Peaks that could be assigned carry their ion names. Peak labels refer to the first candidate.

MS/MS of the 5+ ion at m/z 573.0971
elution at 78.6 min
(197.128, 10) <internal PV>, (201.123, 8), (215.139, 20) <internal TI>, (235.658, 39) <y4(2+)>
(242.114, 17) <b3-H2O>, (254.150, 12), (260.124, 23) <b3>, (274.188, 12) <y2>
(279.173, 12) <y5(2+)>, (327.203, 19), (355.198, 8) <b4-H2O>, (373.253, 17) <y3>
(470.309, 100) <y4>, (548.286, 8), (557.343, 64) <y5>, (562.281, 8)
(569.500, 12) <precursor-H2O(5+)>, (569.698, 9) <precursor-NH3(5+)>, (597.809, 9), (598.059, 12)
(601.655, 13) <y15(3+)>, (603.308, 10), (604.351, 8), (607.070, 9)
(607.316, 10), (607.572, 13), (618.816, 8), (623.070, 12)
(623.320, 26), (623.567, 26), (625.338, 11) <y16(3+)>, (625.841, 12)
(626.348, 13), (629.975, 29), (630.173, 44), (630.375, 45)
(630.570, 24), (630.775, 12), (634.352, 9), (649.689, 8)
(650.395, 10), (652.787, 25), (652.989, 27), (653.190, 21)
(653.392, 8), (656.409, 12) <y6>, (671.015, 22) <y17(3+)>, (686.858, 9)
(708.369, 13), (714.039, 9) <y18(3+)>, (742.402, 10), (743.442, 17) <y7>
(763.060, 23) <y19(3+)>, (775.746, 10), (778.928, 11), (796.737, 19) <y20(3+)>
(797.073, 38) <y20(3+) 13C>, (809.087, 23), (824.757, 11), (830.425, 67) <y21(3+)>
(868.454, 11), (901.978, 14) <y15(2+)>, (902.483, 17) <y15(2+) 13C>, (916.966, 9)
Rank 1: TGTITTFEHAHNMRVM(ox)KFSVSPVVR [0.55]; or TGTITTFEHAHNM(ox)RVMKFSVSPVVR [0.40]
Observed mass: 2860.449 Da

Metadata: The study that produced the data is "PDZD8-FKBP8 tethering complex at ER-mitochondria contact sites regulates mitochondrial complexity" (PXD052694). Sample species: Mus musculus. Experimental condition: strain: Neuro2a; material: cells; genotype: Pdzd8-V5-TurboID knock-in; treatment: biotin; dose: 50 µM; time: 30 min; medium: DMEM complete; extract: streptavidin-enriched biotinylated peptides. Enzyme used for proteolysis: trypsin. Which instrument? Q Exactive.